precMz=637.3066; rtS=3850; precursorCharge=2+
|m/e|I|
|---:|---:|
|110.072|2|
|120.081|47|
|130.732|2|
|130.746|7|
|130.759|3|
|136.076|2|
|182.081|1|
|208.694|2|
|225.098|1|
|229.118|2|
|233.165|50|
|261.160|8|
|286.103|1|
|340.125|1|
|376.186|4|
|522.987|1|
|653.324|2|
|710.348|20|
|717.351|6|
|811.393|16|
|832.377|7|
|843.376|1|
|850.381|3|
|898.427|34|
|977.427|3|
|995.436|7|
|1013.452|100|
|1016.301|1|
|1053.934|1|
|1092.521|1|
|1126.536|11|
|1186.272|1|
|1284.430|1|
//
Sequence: FLDSTGSRLDY
Estimated probability: 99%
Modified residues: none
Molecular formula: C56H84N14O20
Precursor error: +0.0 ppm
Backbone bonds with an ion: 7 of 10
Neutral mass: 1272.599 Da
Stretches of unproven order: S7-D10
Fragment ions: imm. F 120.081; imm. Y 136.076; y1 182.081; internal LD 229.118; a2 233.165; b2 261.160; b3 376.186; y5 653.324; y6 710.348; y7 811.393; y8 898.427; y9-H2O 995.436; y9 1013.452; b10 1092.521; y10 1126.536

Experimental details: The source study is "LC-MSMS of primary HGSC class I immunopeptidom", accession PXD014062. Sample source (organism): Homo sapiens. Sample conditions: material: ovarian tumor tissue; clinical group: high-grade serous ovarian carcinoma; extract: MHC class I immunoprecipitated peptides (W6/32). Prep note: protease digestion skipped. The peptides were measured on Q Exactive HF.